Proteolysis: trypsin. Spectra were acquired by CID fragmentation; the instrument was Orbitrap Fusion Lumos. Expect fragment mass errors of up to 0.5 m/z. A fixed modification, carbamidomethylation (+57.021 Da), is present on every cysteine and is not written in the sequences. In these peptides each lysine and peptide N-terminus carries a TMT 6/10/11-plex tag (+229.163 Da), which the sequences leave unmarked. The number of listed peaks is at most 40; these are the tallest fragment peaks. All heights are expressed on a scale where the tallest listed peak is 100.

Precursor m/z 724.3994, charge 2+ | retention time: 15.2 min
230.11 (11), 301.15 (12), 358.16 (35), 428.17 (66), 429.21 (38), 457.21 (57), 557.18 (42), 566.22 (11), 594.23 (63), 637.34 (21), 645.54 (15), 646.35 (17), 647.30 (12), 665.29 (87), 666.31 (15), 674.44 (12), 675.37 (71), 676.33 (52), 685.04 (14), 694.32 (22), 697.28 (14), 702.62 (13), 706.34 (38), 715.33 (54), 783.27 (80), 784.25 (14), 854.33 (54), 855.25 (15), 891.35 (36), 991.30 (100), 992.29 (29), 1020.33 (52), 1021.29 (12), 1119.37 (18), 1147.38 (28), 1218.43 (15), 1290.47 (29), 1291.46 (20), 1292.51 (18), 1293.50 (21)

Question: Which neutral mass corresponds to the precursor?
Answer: Mass (neutral) 1446.784 Da, computed as (m/z − 1.00728) × 2.

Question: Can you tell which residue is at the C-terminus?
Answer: The residue is arginine (R).

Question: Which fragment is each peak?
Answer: y4 428.17, y5 557.18, y7 783.27, y8 854.33, y9 991.30, y11 1147.38, b1 301.15, b2 358.16, b3 457.21, b4 594.23, b5 665.29, b7 891.35, b8 1020.33, b9 1119.37, a4 566.22, a5 or b11^2 637.34, precursor-H2O^2 715.33, b5 13C 666.31, y7 13C 784.25, y8 13C 855.25, y9 13C 992.29, b8 13C 1021.29

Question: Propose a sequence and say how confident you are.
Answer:
#1 AGVHAPEEVGPR (99%)

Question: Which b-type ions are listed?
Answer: b1, b2, b3, b4, b5, b7, b8 and b9.

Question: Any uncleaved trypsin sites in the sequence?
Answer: Missed sites: 0.

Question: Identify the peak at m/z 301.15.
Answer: At m/z 301.15: b1, corresponding to the first residue (A), charge 1+.